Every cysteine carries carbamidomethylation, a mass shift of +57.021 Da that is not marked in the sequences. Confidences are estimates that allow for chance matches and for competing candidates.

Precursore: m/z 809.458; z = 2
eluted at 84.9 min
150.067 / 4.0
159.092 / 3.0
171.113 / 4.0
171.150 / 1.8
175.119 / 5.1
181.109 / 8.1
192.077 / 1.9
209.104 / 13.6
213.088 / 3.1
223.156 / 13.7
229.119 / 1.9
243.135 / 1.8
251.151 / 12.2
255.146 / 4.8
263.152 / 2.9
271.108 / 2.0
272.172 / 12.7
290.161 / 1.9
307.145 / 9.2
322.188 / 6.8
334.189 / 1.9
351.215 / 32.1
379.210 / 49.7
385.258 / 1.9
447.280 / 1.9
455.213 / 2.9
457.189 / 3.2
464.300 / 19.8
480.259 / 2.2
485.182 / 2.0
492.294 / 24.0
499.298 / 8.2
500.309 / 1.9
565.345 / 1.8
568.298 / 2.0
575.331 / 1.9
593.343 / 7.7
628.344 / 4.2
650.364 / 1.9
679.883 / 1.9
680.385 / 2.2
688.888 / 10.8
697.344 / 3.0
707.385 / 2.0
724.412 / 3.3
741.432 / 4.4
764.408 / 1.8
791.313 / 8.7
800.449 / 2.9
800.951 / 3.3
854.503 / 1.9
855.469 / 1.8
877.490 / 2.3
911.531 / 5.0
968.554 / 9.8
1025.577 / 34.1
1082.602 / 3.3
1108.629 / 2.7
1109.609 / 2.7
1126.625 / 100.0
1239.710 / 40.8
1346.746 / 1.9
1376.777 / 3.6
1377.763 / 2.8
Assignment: GLAHITGGGLLENIPR
Match probability: 99%
PTMs: none; Chemical formula: C71H120N22O21; Theoretical neutral mass: 1616.8998 Da; Explained intensity: 86%; Bond coverage: 14 of 15; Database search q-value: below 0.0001; Source protein: Trifunctional purine biosynthetic protein adenosine-3 (A0A8R1WJ54); Observed mass: 1616.901 Da
Annotated peaks: [(175.119, "y1 +R"), (272.172, "y2 +P"), (385.258, "y3 +I"), (499.298, "y4 +N"), (628.344, "y5 +E"), (741.432, "y6 +L"), (911.531, "y8 +GL"), (968.554, "y9 +G"), (1025.577, "y10 +G"), (1126.625, "y11 +T"), (1239.710, "y12 +I"), (1376.777, "y13 +H"), (688.888, "y13(2+)"), (724.412, "y14(2+) +A"), (171.113, "b2 +GL"), (379.210, "b4 +AH"), (492.294, "b5 +I"), (593.343, "b6 +T"), (650.364, "b7 +G"), (707.385, "b8 +G"), (764.408, "b9 +G"), (877.490, "b10 +L"), (1346.746, "b14"), (255.146, "y2-17"), (679.883, "y13-18(2+)"), (575.331, "b6-18"), (351.215, "a4"), (464.300, "a5"), (565.345, "a6"), (800.449, "parent-18(2+)"), (800.951, "parent-17(2+)"), (181.109, "internal AH-28"), (209.104, "internal AH"), (223.156, "internal HI-28"), (243.135, "internal LE"), (251.151, "internal HI"), (322.188, "internal LAH"), (680.385, "y13-18(2+) 13C")]

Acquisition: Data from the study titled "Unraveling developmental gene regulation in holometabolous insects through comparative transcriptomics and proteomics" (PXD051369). Biological source: Bombyx mori. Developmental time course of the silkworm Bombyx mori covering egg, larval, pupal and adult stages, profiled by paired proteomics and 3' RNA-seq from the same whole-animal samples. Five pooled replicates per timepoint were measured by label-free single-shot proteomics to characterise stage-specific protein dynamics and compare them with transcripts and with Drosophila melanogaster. Experimental condition: material: whole animal; time: pupa, day 3 post-pupation; stage: pupa. Digestion was done with trypsin. The peptide ions were fragmented by HCD; the mass spectrometer was Orbitrap Exploris 480.